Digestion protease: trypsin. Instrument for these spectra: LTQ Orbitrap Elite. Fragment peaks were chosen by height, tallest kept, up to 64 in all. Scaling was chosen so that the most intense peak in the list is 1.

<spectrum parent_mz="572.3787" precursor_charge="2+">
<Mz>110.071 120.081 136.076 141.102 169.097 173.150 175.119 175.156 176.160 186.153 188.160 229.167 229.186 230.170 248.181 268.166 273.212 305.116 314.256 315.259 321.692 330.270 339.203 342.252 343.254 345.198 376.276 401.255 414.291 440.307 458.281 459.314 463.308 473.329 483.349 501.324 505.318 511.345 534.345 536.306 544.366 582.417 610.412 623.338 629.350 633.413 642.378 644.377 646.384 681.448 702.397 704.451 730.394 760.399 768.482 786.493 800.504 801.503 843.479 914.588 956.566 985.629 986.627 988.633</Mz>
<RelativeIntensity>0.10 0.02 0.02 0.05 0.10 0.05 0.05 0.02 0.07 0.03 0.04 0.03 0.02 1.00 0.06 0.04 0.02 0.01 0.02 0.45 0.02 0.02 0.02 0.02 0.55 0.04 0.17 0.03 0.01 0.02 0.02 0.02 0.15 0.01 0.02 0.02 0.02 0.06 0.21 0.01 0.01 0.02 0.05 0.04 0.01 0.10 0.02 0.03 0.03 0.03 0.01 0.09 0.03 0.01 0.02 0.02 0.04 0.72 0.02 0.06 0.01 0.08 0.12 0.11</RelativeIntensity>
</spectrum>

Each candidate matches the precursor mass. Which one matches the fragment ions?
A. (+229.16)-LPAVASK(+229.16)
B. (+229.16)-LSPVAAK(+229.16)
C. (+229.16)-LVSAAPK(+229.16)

Selected: A, (+229.16)-LPAVASK(+229.16).

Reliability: 99%
Explained peaks: int(PA-CO) = 141.102; int(PA) = 169.097; intact tag = 230.170; int(PAV) = 268.166; a1 = 315.259; int(PAVA) = 339.203; b1 = 343.254; y1 = 376.276; y6++ = 401.255; b2 = 440.307; y2 = 463.308; a3 = 483.349; b3 = 511.345; y3 = 534.345; a4 = 582.417; b4 = 610.412; y4 = 633.413; b5 = 681.448; y5 = 704.451; b6 = 768.482; y6 = 801.503